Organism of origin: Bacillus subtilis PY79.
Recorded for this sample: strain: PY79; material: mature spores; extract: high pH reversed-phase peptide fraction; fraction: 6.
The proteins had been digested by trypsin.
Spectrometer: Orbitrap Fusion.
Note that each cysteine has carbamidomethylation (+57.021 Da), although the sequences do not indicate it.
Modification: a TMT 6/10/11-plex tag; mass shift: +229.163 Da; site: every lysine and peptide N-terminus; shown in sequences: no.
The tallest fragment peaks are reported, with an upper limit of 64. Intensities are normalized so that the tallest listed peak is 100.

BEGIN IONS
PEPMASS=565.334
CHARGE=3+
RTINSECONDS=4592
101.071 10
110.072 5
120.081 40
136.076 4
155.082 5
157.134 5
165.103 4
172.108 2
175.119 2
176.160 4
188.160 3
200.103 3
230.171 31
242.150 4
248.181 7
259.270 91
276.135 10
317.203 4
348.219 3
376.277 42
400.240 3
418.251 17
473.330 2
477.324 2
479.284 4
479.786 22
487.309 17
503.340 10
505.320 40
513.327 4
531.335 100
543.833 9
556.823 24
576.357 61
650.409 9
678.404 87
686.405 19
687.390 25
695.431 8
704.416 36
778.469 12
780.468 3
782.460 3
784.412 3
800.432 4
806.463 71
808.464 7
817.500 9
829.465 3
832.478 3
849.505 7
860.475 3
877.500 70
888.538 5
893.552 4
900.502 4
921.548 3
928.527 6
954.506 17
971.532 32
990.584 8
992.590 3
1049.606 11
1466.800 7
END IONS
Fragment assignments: 376.277 [y1], 505.320 [y2], 576.357 [y3], 704.416 [y4], 817.500 [y5], 888.538 [y6], 317.203 [b1], 418.251 [b2], 531.335 [b3], 678.404 [b4], 806.463 [b5], 877.500 [b6], 990.584 [b7], 487.309 [y2-H2O], 686.405 [y4-H2O], 687.390 [y4-NH3], 400.240 [b2-H2O], 513.327 [b3-H2O], 860.475 [b6-NH3], 503.340 [a3], 650.409 [a4], 778.469 [a5], 849.505 [a6], 172.108 [internal-QA-CO], 200.103 [internal-QA], 242.150 [internal-LQ], 276.135 [internal-FQ], 101.071 [Q immonium], 120.081 [F immonium], 230.171 [whole tag]
Ranked matches:
  STLFQALQAEK, probability 0.99
Mods: only the fixed ones; Calculated monoisotopic mass: 1692.9816 Da; Explained intensity: 71%; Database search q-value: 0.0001; Source protein: Putative quinone oxidoreductase YhfP (yhfP, O07615); Precursor neutral mass: 1692.980 Da; Stretches of unproven order: none